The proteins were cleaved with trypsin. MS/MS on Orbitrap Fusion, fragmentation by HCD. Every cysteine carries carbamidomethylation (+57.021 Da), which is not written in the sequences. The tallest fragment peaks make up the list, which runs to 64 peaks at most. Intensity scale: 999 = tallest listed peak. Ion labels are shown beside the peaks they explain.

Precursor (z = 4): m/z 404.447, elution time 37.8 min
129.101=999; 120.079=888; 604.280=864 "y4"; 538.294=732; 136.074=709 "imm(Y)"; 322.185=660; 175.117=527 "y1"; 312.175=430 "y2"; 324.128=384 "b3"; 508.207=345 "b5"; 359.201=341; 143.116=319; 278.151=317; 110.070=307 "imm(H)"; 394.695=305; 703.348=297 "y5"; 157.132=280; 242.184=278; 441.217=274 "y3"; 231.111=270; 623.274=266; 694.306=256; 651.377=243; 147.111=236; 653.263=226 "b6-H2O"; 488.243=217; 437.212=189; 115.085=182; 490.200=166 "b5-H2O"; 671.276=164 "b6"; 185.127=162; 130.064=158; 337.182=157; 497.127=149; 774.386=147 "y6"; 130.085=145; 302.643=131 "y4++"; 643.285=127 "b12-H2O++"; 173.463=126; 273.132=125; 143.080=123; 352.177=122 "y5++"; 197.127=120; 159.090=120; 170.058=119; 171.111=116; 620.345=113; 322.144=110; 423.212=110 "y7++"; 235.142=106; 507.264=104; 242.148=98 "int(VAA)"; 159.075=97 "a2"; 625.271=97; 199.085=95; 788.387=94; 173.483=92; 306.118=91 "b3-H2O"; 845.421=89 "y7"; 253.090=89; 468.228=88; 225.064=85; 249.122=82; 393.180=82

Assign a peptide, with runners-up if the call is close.
ADHPSYVAAVYEHR (very high)

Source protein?
Biotinidase (ROHU_004659, A0A498NKC4), residues 21 to 34; it is shared, with other genes numbering 4.

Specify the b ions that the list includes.
b3, b5 and b6.

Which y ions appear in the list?
y1, y2, y3, y4, y5, y6 and y7.

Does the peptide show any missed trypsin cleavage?
Missed sites: 0.